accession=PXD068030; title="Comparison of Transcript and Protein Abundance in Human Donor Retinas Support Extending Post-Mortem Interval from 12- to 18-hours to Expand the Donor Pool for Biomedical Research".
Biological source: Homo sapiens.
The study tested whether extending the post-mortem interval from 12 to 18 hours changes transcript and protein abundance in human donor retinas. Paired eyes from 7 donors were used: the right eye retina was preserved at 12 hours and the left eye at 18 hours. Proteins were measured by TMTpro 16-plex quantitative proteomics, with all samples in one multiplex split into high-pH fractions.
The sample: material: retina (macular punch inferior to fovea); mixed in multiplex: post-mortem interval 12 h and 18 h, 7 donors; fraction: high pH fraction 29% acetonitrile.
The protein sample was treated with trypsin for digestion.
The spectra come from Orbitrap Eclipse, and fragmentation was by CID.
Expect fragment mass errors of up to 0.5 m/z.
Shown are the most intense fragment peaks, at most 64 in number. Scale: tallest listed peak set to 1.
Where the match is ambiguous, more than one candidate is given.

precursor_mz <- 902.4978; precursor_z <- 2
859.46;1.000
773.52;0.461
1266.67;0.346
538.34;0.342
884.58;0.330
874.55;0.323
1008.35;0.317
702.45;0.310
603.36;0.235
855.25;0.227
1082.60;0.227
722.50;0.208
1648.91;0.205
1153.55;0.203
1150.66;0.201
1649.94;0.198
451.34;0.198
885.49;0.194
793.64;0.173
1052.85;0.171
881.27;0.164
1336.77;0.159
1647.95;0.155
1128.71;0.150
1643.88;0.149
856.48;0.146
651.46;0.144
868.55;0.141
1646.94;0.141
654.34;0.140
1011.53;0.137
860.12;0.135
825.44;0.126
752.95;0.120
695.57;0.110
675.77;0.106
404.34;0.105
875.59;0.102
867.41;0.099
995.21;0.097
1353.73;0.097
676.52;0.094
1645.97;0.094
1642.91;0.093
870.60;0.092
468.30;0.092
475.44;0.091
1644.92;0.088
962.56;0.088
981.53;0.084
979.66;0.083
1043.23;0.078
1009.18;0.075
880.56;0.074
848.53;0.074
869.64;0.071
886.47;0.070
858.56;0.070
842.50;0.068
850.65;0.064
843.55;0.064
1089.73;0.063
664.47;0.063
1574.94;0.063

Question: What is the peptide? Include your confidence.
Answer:
1. [TMTpro]-YGEGNWAAISK[TMTpro]: firm, 99%

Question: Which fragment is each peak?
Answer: y1 = 451.34, b1 = 468.30, y2 = 538.34, y3 = 651.46, b3 = 654.34, y4 = 722.50, y5 = 793.64, b5 = 825.44, y6-NH3 = 962.56, y6 = 979.66, b6 = 1011.53, b7 = 1082.60, y8 = 1150.66, b8 = 1153.55, b9 = 1266.67, y10 = 1336.77, b10 = 1353.73

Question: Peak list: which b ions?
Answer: b1, b3, b5, b6, b7, b8, b9 and b10.

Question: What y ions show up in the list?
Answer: y1, y2, y3, y4, y5, y6, y8 and y10.

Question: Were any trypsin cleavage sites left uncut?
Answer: Missed cleavages: none.